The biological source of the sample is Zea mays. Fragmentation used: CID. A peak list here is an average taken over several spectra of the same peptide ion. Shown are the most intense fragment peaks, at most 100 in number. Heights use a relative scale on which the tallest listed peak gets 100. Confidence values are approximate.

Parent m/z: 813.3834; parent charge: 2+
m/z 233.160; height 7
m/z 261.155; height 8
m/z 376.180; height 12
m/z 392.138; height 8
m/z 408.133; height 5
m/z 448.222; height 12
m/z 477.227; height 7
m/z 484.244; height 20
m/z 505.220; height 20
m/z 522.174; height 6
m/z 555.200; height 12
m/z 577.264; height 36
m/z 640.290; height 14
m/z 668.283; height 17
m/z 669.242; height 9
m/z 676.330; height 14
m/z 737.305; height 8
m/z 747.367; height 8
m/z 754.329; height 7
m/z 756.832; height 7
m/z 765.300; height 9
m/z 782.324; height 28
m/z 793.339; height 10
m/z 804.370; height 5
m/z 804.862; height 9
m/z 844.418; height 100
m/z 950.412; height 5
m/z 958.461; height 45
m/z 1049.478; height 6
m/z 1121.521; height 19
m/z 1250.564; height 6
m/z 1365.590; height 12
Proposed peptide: IFDEYNPAVEWSR - secure, 99%
Calculated mass: 1624.7522 Da; Matched intensity: 91%
Assignments: {"448.222": "y3", "577.264": "y4", "676.330": "y5", "747.367": "y6", "844.418": "y7", "958.461": "y8", "1121.521": "y9", "1250.564": "y10", "1365.590": "y11", "756.832": "y12++", "261.155": "b2", "376.180": "b3", "505.220": "b4", "668.283": "b5", "782.324": "b6", "950.412": "b8", "1049.478": "b9", "765.300": "b6-NH3", "233.160": "a2", "477.227": "a4", "640.290": "a5", "754.329": "a6", "804.370": "parent-H2O++", "804.862": "parent-NH3++", "392.138": "internal FDE", "408.133": "internal DEY", "522.174": "internal DEYN", "555.200": "internal FDEY"}